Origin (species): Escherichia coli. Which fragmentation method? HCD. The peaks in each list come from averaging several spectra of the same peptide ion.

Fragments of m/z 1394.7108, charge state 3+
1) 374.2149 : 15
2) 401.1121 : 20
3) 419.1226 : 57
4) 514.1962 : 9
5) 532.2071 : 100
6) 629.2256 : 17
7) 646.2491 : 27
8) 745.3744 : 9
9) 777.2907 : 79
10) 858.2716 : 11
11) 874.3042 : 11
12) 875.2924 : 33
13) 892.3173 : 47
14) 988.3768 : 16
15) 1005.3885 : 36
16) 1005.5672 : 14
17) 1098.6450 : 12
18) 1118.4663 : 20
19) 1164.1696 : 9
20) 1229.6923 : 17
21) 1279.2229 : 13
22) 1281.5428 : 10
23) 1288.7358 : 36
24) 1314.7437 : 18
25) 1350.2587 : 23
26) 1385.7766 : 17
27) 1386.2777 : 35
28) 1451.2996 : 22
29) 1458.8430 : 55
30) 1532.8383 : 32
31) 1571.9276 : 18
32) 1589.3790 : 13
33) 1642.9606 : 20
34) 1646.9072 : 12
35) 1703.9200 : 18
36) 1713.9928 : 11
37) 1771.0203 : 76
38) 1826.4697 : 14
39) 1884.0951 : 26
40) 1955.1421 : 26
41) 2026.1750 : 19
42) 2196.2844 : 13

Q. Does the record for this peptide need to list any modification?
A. Yep: acetylation on the N-terminus, deamidation on N3 and deamidation on N5.

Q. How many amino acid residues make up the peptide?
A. It contains 41 residues.

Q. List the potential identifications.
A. (+42.01)-MEN(+0.98)LN(+0.98)MDLLYMAAAVMMGLAAIGAAIGIGILGGKFLEGAAR
Posterior probability: 0.99
Could also be: none found

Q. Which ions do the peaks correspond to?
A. b(6) 777.2907, y(19) 1771.0203, y(15) 1458.8430, b(7) 892.3173, b(8) 1005.3885, y(13) 1288.7358, y(30)++ 13C 1386.2777, b(7)-NH3 875.2924, y(32)++ 1532.8383, b(5) 646.2491, y(20) 1884.0951, y(21) 1955.1421, y(29)++ 1350.2587, y(31)++ 1451.2996, y(17) 1642.9606, b(9) 1118.4663, y(22) 2026.1750, y(28)++ 1314.7437, y(16) 1571.9276, y(30)++ 1385.7766, y(26)++ 1229.6923, b(8)-NH3 988.3768, y(4) 374.2149, y(37)++ 1826.4697, y(33)++ 1589.3790, y(27)++ 1279.2229, y(24) 2196.2844, y(24)++ 1098.6450, y(18) 1713.9928, b(7)-H2O 874.3042, b(10) 1281.5428, y(25)++ 1164.1696

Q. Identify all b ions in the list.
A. b5, b6, b7, b8, b9 and b10.

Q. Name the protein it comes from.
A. ATP synthase subunit c (atpE, P68699), residues 1 to 41.